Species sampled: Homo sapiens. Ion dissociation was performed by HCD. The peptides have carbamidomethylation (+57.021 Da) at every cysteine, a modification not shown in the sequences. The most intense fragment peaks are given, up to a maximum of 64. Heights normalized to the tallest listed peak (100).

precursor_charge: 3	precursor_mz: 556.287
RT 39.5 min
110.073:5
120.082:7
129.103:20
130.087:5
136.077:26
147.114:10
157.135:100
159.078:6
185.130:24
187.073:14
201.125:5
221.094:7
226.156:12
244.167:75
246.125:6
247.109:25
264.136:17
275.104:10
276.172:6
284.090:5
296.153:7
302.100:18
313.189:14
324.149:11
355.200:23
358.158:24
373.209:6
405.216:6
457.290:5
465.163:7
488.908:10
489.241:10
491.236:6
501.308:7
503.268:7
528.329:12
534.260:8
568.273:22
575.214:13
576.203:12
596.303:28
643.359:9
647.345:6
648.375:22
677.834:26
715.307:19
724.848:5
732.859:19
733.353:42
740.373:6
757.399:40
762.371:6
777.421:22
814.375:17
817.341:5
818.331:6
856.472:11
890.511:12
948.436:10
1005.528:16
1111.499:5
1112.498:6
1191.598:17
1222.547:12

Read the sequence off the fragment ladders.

The precursor appears at m/z 556.287 with charge 3+; its neutral mass is 1665.839 Da.

y series read C-terminus first; origin at water plus a proton (19.018):
y1 147.114: +128.096 = K
y2 244.167: +97.053 = P
y3 373.209: +129.042 = E
y4 501.308: +128.099 = K
y5 648.375: +147.067 = F
y6 777.421: +129.046 = E
y7 890.511: +113.090 = L/I
y8 1005.528: +115.017 = D
y? 1191.598: +186.070 = a mass that would fit W, or A + D, or E + G
Spacing between the final y ion and MH+: 475.25 = a gap, not read here

Take a proton (1.007) as the start and read the b series from the N-terminus:
b2 185.130: +184.123 = a mass that would fit A + L/I
b3 313.189: +128.059 = Q

The complement of y 1191.598 lies 163.07 from b 313.189: Y

What the steps support is <184.123>QY<186.070>DLEFKEPK; they leave the rest open. Each L may be isoleucine.

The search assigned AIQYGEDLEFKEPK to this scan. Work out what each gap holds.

The gap of 184.123 is AI, calculated 184.121.
The gap of 186.070 is GE, calculated 186.064.
The whole peptide comes to 1665.825 Da, against 1665.839 measured.

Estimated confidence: secure
Peaks accounted for: 147.11: y1, 244.17: y2, 373.21: y3, 501.31: y4, 648.38: y5, 777.42: y6, 890.51: y7, 1005.53: y8, 503.27: y8(2+), 1191.60: y10, 596.30: y10(2+), 677.83: y11(2+), 185.13: b2, 313.19: b3, 129.10: y1-H2O, 130.09: y1-NH3, 226.16: y2-H2O, 355.20: y3-H2O, 732.86: y12-H2O(2+), 733.35: y12-NH3(2+), 157.14: a2, 159.08: internal-GE-CO, 187.07: internal-GE, 221.09: internal-YG, 276.17: internal-FK, 284.09: internal-GED-H2O, 302.10: internal-GED, 405.22: internal-IQY, 465.16: internal-YGED, 534.26: internal-EFKE, 120.08: F immonium, 136.08: Y immonium